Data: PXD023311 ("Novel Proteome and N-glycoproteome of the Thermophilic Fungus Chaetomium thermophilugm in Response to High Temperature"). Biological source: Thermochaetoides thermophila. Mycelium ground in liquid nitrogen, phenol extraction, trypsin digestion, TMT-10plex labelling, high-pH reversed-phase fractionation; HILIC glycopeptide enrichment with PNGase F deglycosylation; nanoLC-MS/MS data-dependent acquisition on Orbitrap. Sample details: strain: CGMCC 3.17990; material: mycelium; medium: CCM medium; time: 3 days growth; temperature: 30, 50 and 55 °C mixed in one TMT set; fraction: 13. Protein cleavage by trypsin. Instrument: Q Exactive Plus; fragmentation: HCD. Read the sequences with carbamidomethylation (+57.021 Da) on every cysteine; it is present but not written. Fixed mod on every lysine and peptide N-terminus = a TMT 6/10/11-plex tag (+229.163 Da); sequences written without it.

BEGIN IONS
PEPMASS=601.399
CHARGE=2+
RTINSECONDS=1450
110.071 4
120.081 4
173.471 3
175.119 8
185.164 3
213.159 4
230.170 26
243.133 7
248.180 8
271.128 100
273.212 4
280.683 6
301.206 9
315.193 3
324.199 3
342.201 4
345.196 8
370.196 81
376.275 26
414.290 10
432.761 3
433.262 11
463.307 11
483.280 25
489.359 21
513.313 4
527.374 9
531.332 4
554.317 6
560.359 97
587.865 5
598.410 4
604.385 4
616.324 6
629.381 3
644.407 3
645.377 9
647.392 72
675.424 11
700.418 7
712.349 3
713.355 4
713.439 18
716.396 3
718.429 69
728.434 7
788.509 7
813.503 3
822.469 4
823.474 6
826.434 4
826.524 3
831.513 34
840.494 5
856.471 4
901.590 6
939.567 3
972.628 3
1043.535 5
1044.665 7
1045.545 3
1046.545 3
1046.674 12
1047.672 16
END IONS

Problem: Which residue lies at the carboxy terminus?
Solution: K (lysine).

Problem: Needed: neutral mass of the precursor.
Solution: Applying (m/z − 1.00728) × 2 yields 1200.783 Da.

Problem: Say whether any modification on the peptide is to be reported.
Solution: Yes, specifically deamidation on N5.

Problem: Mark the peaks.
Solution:
- y1 +K, 376.275
- y2 +I, 489.359
- y3 +N[Deamidated], 604.385
- y4 +A, 675.424
- y5 +I, 788.509
- y6 +L, 901.590
- b1 +A, 301.206
- b2 +L, 414.290
- b3 +I, 527.374
- b4 +A, 598.410
- b5 +N[Deamidated], 713.439
- b6 +I, 826.524
- a1, 273.212
- cleaved tag, 230.170

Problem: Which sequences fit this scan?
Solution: ALIAN[Deamidated]IK
How sure: 99%

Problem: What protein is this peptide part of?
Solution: 60S ribosomal protein L6 (CTHT_0009640, G0S0D6, Chaetomium thermophilum), residues 168 to 174.